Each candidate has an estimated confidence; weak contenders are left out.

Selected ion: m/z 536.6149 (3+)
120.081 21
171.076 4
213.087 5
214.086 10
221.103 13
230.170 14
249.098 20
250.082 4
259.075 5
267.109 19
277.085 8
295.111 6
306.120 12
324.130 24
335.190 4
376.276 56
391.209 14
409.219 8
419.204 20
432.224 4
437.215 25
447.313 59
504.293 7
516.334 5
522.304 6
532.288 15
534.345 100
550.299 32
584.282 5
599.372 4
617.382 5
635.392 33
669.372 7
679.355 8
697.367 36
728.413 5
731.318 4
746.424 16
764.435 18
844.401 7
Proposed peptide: EHGLIFM(+15.99)ETSAK(+229.16)
Probability: 0.99
Chemical formula: C68[13C]4H115N16[15N]O22S
Monoisotopic mass: 1606.8228 Da
Matched intensity: 88%
Observed mass: 1606.823 Da
Matched peaks: 376.276 [y1]; 447.313 [y2]; 534.345 [y3]; 635.392 [y4]; 764.435 [y5]; 267.109 [b2]; 324.130 [b3]; 437.215 [b4]; 550.299 [b5]; 697.367 [b6]; 844.401 [b7]; 516.334 [y3-H2O]; 617.382 [y4-H2O]; 746.424 [y5-H2O]; 249.098 [b2-H2O]; 306.120 [b3-H2O]; 419.204 [b4-H2O]; 532.288 [b5-H2O]; 679.355 [b6-H2O]; 409.219 [a4]; 522.304 [a5]; 669.372 [a6]; 259.075 [internal-M(+15.99)E-H2O]; 277.085 [internal-M(+15.99)E]; 295.111 [internal-FM(+15.99)]; 120.081 [F immonium]; 230.170 [tag ion]

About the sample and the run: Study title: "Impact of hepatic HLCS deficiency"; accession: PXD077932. Origin (species): Mus musculus. Sample conditions: run type: fraction series; material: liver; genotype: Hlcs floxed; time: 24 h fasted; tmt mix: eGFP-injected control and iCre-injected Hlcs liver knockout; fraction: 20. Protein digestion was performed with trypsin. Run on Orbitrap Fusion Lumos, fragmented with HCD.